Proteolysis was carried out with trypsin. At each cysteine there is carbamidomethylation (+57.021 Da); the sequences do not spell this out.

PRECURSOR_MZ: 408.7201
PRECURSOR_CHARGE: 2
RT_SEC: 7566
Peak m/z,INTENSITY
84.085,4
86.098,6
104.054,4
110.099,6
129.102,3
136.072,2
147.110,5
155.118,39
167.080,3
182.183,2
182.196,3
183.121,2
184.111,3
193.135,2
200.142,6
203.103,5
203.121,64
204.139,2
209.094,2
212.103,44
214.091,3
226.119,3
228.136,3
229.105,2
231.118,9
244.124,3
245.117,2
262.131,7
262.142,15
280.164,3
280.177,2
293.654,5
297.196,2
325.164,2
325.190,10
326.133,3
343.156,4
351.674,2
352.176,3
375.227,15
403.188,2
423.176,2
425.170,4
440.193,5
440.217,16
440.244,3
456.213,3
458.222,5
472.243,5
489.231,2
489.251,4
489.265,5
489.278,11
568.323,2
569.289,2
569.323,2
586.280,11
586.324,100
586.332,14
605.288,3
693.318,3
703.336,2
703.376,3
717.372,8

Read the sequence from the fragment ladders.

The precursor has m/z 408.7201 and charge 2+, which gives a neutral mass of 815.426 Da.

Stepping through the y ions from the C-terminus, beginning from water plus a proton (19.018):
y1 147.110: +128.092 = K
y2 262.142: +115.032 = D
y3 375.227: +113.085 = L/I
y4 489.265: +114.038 = N
y5 586.324: +97.059 = P
y6 717.372: +131.048 = M
Delta (MH+ - last y): 99.06 = V

It matches VMPNIDK, which is 815.421 Da by calculation. Note that the steps do not separate L from I.

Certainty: confident
Explained peaks:
mz,ion
86.098,immonium L/I
104.054,immonium M
129.102,y(1)-H2O+
147.110,y(1)+
184.111,internal-PN-CO
200.142,internal-NI-CO
203.121,a(2)+
212.103,internal-PN
228.136,internal-NI
229.105,internal-MP
231.118,b(2)+
244.124,y(2)-H2O+
245.117,y(2)-NH3+
262.142,y(2)+
325.190,internal-PNI
375.227,y(3)+
440.217,internal-PNID
472.243,y(4)-NH3+
489.265,y(4)+
568.323,y(5)-H2O+
569.289,y(5)-NH3+
586.324,y(5)+
717.372,y(6)+